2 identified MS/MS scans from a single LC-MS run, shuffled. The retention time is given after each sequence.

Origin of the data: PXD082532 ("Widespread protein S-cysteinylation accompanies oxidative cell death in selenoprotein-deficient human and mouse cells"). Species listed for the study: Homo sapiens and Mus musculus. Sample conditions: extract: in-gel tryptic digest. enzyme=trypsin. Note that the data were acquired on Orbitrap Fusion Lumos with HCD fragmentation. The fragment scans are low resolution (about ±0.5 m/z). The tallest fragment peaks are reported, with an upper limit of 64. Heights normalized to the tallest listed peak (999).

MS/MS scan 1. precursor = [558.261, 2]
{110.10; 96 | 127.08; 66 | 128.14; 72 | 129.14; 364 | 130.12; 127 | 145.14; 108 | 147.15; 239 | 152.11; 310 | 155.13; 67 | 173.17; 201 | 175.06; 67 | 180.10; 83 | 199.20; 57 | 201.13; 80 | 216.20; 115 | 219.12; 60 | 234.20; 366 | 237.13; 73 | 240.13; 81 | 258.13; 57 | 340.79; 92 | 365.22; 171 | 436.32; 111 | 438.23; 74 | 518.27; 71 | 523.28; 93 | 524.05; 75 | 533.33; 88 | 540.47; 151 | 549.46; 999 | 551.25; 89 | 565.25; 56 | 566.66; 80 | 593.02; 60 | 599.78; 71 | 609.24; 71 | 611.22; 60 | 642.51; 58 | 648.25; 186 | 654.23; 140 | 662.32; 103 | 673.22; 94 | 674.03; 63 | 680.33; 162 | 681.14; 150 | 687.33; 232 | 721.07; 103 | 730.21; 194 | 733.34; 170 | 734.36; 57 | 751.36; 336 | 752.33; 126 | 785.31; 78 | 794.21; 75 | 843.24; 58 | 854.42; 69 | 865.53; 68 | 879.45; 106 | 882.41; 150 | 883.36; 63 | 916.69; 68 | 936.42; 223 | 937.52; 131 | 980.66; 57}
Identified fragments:
  147.15 y1
  234.20 y2
  365.22 y3
  436.32 y4
  565.25 y5
  879.45 y8
  936.42 y9
  180.10 b1
  237.13 b2
  438.23 b4
  551.25 b5
  680.33 b6
  340.79 b6(2+)
  751.36 b7
  882.41 b8
  129.14 y1-H2O
  216.20 y2-H2O
  219.12 b2-H2O
  533.33 b5-H2O
  662.32 b6-H2O
  733.34 b7-H2O
  865.53 b8-NH3
  152.11 a1
  523.28 a5
  854.42 a8
  549.46 precursor-H2O(2+)
  110.10 immonium H
  752.33 b7 iso1
  883.36 b8 iso1
  937.52 y9 iso1
Call: (+42.01)-HGSNIEAMSK
Est. probability: 85%
Alternatives: another sequence or form - 15%
Elution time: 24.1 minutes

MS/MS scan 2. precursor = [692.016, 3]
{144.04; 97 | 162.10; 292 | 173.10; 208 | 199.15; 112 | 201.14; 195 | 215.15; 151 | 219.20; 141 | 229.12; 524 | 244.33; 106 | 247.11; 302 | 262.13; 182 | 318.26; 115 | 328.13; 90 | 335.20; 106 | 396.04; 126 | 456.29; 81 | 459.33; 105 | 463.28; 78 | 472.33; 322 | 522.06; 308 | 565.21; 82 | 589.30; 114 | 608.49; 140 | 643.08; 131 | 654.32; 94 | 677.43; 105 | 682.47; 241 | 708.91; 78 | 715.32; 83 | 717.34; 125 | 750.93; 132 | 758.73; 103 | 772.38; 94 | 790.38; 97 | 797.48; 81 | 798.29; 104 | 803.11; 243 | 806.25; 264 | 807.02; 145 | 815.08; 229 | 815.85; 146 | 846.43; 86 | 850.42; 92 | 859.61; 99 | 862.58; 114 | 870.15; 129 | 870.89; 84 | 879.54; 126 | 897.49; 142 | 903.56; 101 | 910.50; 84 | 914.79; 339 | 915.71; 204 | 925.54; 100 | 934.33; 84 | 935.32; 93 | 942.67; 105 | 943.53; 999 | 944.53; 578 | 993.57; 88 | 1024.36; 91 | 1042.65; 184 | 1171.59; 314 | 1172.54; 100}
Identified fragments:
  262.13 y2
  589.30 y5
  717.34 y6
  846.43 y7
  943.53 y8
  472.33 y8(2+)
  1042.65 y9
  522.06 y9(2+)
  1171.59 y10
  643.08 y11(2+)
  750.93 y13(2+)
  815.08 y14(2+)
  914.79 y16(2+)
  247.11 b2
  318.26 b3
  790.38 b7
  903.56 b8
  456.29 y4-H2O
  925.54 y8-H2O
  229.12 b2-H2O
  772.38 b7-H2O
  162.10 a1
  219.20 a2
  944.53 y8 iso1
  1172.54 y10 iso1
Call: (+42.01)-FGAQQDTIEVPEKDLVDK
Est. probability: 85%
Alternatives: another sequence or form - 15%
Elution time: 76.3 minutes